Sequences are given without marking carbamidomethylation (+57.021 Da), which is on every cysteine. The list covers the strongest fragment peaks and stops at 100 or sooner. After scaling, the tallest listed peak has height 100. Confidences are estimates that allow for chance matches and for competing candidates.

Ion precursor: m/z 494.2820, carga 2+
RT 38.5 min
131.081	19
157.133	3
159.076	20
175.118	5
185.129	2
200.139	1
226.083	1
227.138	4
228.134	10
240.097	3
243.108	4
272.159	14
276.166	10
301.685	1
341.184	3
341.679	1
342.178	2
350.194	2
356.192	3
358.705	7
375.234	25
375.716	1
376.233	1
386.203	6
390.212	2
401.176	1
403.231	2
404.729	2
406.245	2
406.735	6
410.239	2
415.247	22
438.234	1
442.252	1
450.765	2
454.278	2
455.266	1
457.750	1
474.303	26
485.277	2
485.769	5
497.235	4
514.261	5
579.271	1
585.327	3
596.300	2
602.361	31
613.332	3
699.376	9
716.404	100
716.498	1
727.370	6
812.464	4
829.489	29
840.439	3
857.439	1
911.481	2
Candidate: SAINQVVTR
Reliability: secure, 99%
Mods: none | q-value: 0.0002 | Precursor neutral mass: 986.549 Da | Order not shown by the fragments: none
Assignments: 175.118 y(1); 276.166 y(2); 375.234 y(3); 474.303 y(4); 602.361 y(5); 301.685 y(5)++; 716.404 y(6); 358.705 y(6)++; 829.489 y(7); 415.247 y(7)++; 450.765 y(8)++; 159.076 b(2); 272.159 b(3); 386.203 b(4); 514.261 b(5); 613.332 b(6); 699.376 y(6)-NH3; 350.194 y(6)-NH3++; 812.464 y(7)-NH3; 406.245 y(7)-H2O++; 406.735 y(7)-NH3++; 442.252 y(8)-NH3++; 497.235 b(5)-NH3; 596.300 b(6)-NH3; 131.081 a(2); 485.277 precursor-H2O++; 485.769 precursor-NH3++; 157.133 internal-AI-CO; 185.129 internal-AI; 200.139 internal-IN-CO; 228.134 internal-IN; 243.108 internal-NQ; 342.178 internal-NQV; 356.192 internal-INQ

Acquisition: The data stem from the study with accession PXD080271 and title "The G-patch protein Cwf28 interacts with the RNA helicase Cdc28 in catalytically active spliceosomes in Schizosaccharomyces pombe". Origin (species): Schizosaccharomyces pombe. enzyme=trypsin. Instrument: LTQ Orbitrap Elite; fragmentation: HCD.